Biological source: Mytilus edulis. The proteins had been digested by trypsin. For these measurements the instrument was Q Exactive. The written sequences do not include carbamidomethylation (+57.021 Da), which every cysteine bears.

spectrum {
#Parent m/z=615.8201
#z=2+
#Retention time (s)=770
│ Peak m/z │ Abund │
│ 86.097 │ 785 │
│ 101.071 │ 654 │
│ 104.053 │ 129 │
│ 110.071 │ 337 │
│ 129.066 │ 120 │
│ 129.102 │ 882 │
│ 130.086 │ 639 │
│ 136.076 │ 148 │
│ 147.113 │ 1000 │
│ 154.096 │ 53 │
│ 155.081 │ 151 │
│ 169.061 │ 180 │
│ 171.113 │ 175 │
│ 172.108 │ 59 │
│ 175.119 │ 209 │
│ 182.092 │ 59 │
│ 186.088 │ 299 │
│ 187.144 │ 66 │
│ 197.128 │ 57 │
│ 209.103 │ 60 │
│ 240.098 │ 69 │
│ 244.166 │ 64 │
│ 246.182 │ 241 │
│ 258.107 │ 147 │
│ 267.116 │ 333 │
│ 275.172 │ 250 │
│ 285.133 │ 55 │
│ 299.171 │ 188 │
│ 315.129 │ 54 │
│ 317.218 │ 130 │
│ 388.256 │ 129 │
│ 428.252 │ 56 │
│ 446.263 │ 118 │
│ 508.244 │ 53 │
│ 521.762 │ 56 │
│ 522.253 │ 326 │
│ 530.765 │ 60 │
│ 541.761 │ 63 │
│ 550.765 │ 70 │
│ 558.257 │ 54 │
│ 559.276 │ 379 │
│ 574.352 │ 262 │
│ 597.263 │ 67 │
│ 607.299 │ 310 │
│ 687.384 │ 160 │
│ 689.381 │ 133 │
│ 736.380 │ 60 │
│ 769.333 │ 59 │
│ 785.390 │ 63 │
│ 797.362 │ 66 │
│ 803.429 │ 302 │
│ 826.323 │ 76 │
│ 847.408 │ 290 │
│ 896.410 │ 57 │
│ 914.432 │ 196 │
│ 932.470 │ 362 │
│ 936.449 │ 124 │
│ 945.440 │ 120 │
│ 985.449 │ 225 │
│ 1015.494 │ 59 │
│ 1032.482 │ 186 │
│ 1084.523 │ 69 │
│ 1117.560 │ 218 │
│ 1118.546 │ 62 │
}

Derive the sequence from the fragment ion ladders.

The precursor is at m/z 615.8201, its charge is 2+, and its neutral mass is 1229.626 Da.

From the C-terminus, the y series, with water plus one proton (19.018) as its origin:
y1 147.113: +128.095 = K
y2 246.182: +99.069 = V
y3 317.218: +71.036 = A
y4 446.263: +129.045 = E
y5 574.352: +128.089 = K
y6 689.381: +115.029 = D
y7 803.429: +114.048 = N
y8 932.470: +129.041 = E
y10 1117.560: +185.090 = a gap that fits A + N, or G + Q (order open)
From the final y ion to the whole peptide (MH+): 113.07 = L/I

Here is the b series, read from the N-terminus and starting from a proton (1.007):
b2 171.113: +170.106 = a gap that fits A + V, or G + L/I (order open)
b3 299.171: +128.058 = Q
b 785.390: +486.219 = unidentified residues
b 914.432: +129.042 = E
b 985.449: +71.017 = A
b 1084.523: +99.074 = V
The whole peptide (MH+ - H2O) lies 128.10 above the last b ion, matching K

b 171.113 plus y 1117.560 differs from the neutral mass plus two protons by 57.03 = G

For the matched peptide, LGQENDKEAVK, the calculated mass is 1229.625 Da. Caveat: nothing in these steps tells L from I.

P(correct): 99%
Assigned peaks: immonium L/I = 86.10, immonium Q = 101.07, y1-H2O = 129.10, y1-NH3 = 130.09, y1 = 147.11, b2 = 171.11, internal GQ = 186.09, internal QE-H2O = 240.10, y2 = 246.18, internal QE = 258.11, b3 = 299.17, internal GQE = 315.13, y3 = 317.22, y4-H2O = 428.25, y4 = 446.26, y9-H2O 2+ = 521.76, y9-NH3 2+ = 522.25, y9 2+ = 530.77, y10-NH3 2+ = 550.77, y10 2+ = 559.28, y5 = 574.35, parent-NH3 2+ = 607.30, y6 = 689.38, b7 = 785.39, y7 = 803.43, b8-H2O = 896.41, b8 = 914.43, y8 = 932.47, b9 = 985.45, b10 = 1084.52, y10 = 1117.56